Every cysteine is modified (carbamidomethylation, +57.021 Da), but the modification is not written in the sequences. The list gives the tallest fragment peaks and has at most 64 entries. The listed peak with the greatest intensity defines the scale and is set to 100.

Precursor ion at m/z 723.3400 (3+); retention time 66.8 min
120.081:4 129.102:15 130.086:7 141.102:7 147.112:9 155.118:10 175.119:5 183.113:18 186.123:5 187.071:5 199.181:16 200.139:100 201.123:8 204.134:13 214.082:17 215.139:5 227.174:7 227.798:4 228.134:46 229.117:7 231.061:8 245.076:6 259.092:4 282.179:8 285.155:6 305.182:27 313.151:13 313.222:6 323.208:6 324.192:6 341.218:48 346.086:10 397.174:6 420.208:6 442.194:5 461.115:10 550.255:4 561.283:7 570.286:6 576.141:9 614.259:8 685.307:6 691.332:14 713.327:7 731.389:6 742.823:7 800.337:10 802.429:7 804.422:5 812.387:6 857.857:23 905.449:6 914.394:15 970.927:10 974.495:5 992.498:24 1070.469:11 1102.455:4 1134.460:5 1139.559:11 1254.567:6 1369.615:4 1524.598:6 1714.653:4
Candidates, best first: {"NLLIDDDDDFSTIRDDTGK": 0.99}
Modifications: none | Elemental formula: C90H142N24O38 | Theoretical neutral mass: 2166.9917 Da | Precursor mass error: +3.0 ppm | Bonds covered: 15 of 18 | Measured neutral mass: 2166.998 Da | Residues the ladder does not order: N1-L2, S11-T12, R14-D15
Fragment matches:
ion	m/z
y1	147.112
y2	204.134
y3	305.182
y4	420.208
y6	691.332
y7	804.422
y9	992.498
y10	1139.559
y10++	570.286
y12	1369.615
y12++	685.307
y13++	742.823
y14++	800.337
y15++	857.857
y17++	970.927
b2	228.134
b3	341.218
b8	914.394
y1-H2O	129.102
y1-NH3	130.086
y2-H2O	186.123
y9-H2O	974.495
y10-H2O++	561.283
b3-H2O	323.208
b3-NH3	324.192
a2	200.139
a3	313.222
internal LL-CO	199.181
internal ID-CO	201.123
internal TI	215.139
internal LL	227.174
internal ID	229.117
internal DD	231.061
internal DDD	346.086
internal DDDD	461.115
immonium F	120.081

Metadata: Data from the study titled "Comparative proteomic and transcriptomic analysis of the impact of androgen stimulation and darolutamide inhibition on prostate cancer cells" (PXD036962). The sample was taken from Homo sapiens. Androgen-sensitive VCaP prostate cancer cells were stimulated with the synthetic androgen R1881 and treated with the AR antagonist darolutamide, and profiled by label-free proteomics at two time points. The study compares protein responses with transcript responses to androgen stimulation and AR inhibition. Sample conditions: strain: VCaP; material: prostate cancer cell line. Enzymatic digestion was performed using trypsin. Run on Q Exactive Plus, fragmented with HCD.